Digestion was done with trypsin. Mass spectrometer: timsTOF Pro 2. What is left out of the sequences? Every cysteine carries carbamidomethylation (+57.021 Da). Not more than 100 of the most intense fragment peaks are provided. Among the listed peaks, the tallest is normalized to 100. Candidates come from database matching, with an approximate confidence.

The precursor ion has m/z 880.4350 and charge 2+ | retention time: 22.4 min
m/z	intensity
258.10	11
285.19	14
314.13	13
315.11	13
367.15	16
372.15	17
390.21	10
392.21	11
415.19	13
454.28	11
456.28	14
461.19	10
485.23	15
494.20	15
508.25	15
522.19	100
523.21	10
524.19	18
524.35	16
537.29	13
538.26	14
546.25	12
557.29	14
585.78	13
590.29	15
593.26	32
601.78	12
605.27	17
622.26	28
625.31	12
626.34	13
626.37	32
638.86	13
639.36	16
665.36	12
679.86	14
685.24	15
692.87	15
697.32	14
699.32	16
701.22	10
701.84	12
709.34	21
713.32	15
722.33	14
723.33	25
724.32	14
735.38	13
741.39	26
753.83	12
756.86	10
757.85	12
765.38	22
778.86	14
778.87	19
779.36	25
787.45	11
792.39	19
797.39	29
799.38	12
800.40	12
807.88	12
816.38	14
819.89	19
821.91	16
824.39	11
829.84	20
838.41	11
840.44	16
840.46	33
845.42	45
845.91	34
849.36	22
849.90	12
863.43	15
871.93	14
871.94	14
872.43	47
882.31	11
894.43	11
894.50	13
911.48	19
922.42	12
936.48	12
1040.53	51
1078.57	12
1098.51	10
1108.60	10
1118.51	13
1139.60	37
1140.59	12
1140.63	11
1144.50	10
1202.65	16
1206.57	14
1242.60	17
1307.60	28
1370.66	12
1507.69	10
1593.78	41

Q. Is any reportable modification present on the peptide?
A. Yes, this peptide carries cyclisation to pyroglutamate on the N-terminus.

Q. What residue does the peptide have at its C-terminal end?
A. Lysine [K].

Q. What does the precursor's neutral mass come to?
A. 1758.855 Da, found by subtracting 1.00728 from the m/z and multiplying the difference by 2.

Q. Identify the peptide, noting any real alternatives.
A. [Gln->pyro-Glu]-QDGTHVVEAVDATHIGK
Probability correct: 0.99

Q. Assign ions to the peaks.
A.
  454.28 y4
  626.37 y6
  741.39 y7
  840.46 y8
  911.48 y9
  1040.53 y10
  1139.60 y11
  522.19 b5
  849.36 b8
  722.33 b14++
  778.87 b15++
  679.86 y13-NH3++
  713.32 b14-H2O++
  494.20 a5
  871.93 precursor-NH3++
  779.36 b15++ 13C